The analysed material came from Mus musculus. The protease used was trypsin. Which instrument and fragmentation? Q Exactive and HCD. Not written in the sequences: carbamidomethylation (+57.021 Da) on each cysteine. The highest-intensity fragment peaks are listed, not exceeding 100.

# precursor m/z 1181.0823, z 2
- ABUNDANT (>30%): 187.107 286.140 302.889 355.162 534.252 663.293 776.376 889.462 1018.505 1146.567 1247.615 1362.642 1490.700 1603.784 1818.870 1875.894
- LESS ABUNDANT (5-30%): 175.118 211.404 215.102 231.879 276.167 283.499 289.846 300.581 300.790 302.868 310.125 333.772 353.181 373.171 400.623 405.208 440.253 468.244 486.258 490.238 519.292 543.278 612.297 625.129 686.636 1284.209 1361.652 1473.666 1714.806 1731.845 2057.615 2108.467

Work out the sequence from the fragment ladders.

The 2+ precursor ion, m/z 1181.0823, has neutral mass 2360.150 Da.

y ions, from the C-terminus, starting at water plus a proton (19.018):
y1 175.118: +156.100 = R
y2 276.167: +101.049 = T
y3 405.208: +129.041 = E
y4 534.252: +129.044 = E
y5 663.293: +129.041 = maybe E
y6 776.376: +113.083 = L/I
y7 889.462: +113.086 = L/I
y8 1018.505: +129.043 = E
y9 1146.567: +128.062 = Q
y10 1247.615: +101.048 = T
y11 1362.642: +115.027 = D
y12 1490.700: +128.058 = Q
y13 1603.784: +113.084 = L/I
y14 1731.845: +128.061 = Q
y15 1818.870: +87.025 = S
y16 1875.894: +57.024 = G
Interval from the last y ion to the full peptide (MH+): 485.26 = a gap of unknown composition

Take a proton (1.007) as the start and read the b series from the N-terminus:
b2 215.102: +214.095 = a gap that fits D + V (order open)
b3 286.140: +71.038 = A
b4 373.171: +87.031 = S
b5 486.258: +113.087 = L/I
b6 543.278: +57.020 = G

These singly charged ions give only part of the sequence: [gap 214.095]ASLGSQLQDTQELL[gap 129.041]EETR. Read L as L or I.

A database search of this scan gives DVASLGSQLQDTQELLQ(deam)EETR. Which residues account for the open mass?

DV accounts for the 214.095 gap (calc. 214.095).
Q(deam) accounts for the 129.041 gap (calc. 129.043).
Total: 2360.134 Da calculated, 2360.150 Da from the precursor.

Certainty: 0.90
Labelled peaks:
  175.118 y1+
  276.167 y2+
  405.208 y3+
  534.252 y4+
  663.293 y5+
  776.376 y6+
  889.462 y7+
  1018.505 y8+
  1146.567 y9+
  1247.615 y10+
  1362.642 y11+
  1490.700 y12+
  1603.784 y13+
  1731.845 y14+
  1818.870 y15+
  1875.894 y16+
  215.102 b2+
  286.140 b3+
  373.171 b4+
  486.258 b5+
  543.278 b6+
  1473.666 y12-NH3+
  1714.806 y14-NH3+
  355.162 b4-H2O+
  468.244 b5-H2O+
  612.297 b7-H2O+
  187.107 a2+